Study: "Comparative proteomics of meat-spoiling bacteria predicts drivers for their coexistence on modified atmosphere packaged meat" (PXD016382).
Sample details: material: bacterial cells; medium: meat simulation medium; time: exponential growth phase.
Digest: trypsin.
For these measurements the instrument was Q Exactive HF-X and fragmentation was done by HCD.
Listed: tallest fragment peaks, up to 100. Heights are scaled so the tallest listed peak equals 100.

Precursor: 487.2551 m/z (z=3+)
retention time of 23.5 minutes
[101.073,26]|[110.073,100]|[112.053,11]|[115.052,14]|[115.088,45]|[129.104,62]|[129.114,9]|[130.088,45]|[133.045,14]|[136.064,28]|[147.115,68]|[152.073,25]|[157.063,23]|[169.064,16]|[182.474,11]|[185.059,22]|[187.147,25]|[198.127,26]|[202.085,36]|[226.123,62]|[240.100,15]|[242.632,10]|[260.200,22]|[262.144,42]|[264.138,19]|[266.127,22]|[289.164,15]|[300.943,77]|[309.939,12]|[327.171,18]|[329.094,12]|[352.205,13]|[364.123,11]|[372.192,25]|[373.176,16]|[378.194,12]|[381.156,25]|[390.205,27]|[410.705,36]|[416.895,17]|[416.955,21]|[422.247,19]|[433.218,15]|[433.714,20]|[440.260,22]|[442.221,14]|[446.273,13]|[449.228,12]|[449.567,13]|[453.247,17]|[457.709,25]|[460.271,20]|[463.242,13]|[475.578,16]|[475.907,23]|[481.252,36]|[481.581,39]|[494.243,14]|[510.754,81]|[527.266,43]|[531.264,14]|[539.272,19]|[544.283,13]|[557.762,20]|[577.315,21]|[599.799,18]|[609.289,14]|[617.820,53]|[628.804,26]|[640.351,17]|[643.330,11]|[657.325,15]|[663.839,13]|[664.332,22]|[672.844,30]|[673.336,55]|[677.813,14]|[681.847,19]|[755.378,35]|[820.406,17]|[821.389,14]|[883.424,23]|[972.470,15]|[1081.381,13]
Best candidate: PQTIHQDIHQDK - very strong, 99%
Modified residues: none; Elemental formula: C62H98N20O21; Mass error: +15.0 ppm; Explained intensity: 58%; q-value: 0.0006; Observed mass: 1458.743 Da; Specificity: one end was not made by the enzyme; Stretches of unproven order: none
Interpreted peaks: 147.115 y1; 262.144 y2; 390.205 y3; 527.266 y4; 264.138 y4(2+); 640.351 y5; 755.378 y6; 378.194 y6(2+); 442.221 y7(2+); 510.754 y8(2+); 617.820 y10(2+); 681.847 y11(2+); 226.123 b2; 327.171 b3; 440.260 b4; 577.315 b5; 289.164 b5(2+); 820.406 b7; 410.705 b7(2+); 657.325 b11(2+); 129.104 y1-18; 130.088 y1-17; 372.192 y3-18; 373.176 y3-17; 433.218 y7-18(2+); 433.714 y7-17(2+); 672.844 y11-18(2+); 673.336 y11-17(2+); 422.247 b4-18; 198.127 a2; 481.252 precursor-18(3+); 481.581 precursor-17(3+); 266.127 int. HQ; 352.205 int. TIH; 381.156 int. HQD; 494.243 int. IHQD; 101.073 immonium Q; 110.073 immonium H